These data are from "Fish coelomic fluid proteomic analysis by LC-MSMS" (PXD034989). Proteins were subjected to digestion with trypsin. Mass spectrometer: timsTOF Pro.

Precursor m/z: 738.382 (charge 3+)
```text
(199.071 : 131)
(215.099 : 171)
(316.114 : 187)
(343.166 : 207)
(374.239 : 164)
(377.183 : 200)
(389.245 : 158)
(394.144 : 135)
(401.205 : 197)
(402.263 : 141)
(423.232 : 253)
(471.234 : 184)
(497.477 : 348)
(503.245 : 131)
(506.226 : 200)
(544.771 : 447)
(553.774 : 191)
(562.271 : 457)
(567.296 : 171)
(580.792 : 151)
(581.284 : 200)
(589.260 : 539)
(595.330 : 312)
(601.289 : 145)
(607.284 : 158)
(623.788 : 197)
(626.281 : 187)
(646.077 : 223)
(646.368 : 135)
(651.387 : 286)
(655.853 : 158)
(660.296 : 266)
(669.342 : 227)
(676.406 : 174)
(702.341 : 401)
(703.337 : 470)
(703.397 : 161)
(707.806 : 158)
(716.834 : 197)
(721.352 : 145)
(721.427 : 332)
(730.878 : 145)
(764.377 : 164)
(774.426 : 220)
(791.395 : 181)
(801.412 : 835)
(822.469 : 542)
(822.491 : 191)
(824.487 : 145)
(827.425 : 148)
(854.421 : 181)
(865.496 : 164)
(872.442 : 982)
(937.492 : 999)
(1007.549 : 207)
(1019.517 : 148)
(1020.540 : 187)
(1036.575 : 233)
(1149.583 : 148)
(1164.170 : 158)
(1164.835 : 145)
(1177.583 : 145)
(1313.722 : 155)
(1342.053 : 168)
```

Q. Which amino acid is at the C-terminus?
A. K (lysine).

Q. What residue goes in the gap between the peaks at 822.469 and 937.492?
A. Peak-to-peak difference 115.023; matches aspartate (D), residue mass 115.027.

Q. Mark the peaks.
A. y3 +NLK = 374.239, y6 +ALY = 721.427, y7 +T = 822.469, y8 +D = 937.492, y9 +V = 1036.575, b5 = 589.260, b6 +L = 702.341, b7 +V = 801.412, b7++ = 401.205, b8 +A = 872.442, b9 +F = 1019.517, b10++ +S = 553.774, b11 +A = 1177.583, b6-NH3++ = 343.166, b8-H2O = 854.421, b10-H2O++ = 544.771, b11-NH3++ = 580.792, a11 = 1149.583, int. AFSA = 377.183

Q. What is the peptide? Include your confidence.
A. SREESLVAFSAVDTALYNLK, probability 0.99

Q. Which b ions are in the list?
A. b5, b6, b7, b8, b9, b10 and b11.